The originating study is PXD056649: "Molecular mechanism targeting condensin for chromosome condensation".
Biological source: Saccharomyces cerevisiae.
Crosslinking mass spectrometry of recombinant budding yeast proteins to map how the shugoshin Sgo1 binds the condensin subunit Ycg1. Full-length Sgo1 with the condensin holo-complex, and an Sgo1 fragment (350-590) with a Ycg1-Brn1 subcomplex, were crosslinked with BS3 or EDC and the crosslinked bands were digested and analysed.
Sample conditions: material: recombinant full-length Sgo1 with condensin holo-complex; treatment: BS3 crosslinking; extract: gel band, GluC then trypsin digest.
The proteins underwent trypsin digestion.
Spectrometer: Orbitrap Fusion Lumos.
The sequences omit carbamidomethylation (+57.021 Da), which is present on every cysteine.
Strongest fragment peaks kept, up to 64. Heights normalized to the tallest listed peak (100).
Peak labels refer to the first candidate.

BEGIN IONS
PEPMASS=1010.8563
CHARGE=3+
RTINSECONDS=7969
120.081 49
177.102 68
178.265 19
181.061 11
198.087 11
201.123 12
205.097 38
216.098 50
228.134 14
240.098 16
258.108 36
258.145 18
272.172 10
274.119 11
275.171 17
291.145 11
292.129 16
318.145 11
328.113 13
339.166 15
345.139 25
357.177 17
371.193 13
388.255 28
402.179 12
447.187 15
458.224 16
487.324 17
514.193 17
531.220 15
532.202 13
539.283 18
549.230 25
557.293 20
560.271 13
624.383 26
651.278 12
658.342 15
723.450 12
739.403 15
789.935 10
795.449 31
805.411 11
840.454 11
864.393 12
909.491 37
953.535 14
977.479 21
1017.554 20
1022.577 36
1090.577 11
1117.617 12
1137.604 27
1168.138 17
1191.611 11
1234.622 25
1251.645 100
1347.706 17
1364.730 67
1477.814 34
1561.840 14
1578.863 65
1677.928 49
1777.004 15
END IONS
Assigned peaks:
120.081  Imm-F
177.102  a(2)
198.087  int SQ-H2O
201.123  int SI
205.097  b(2)
216.098  int SQ
228.134  int QV
240.098  int QE-H2O
258.108  int QE
258.145  y(2)-NH3
274.119  b(3)-H2O
275.171  y(2)
292.129  b(3)
339.166  int EQV-H2O
345.139  int SQE
357.177  int EQV
371.193  int IEQ
388.255  y(3)
402.179  b(4)-H2O
458.224  int SIEQ
487.324  y(4)
531.220  b(5)-H2O
532.202  b(5)-NH3
549.230  b(5)
624.383  y(5)
789.935  y(14)++
795.449  y(7)
909.491  y(8)
1017.554  y(18)++
1022.577  y(9)
1117.617  y(20)++
1137.604  y(10)
1168.138  y(21)++
1234.622  y(11)-NH3
1251.645  y(11)
1347.706  y(12)-NH3
1364.730  y(12)
1477.814  y(13)
1561.840  y(14)-NH3
1578.863  y(14)
1677.928  y(15)
1777.004  y(16)
Potential peptides:
1. GFSQEFTSIEQVVTLINDLNGNHVIQK	99%
Matched intensity: 79%
Bond coverage: 20 of 26
Protein match: Suppressor protein MPT5 (MPT5, P39016)
Location: 321-347
Taxon: Saccharomyces cerevisiae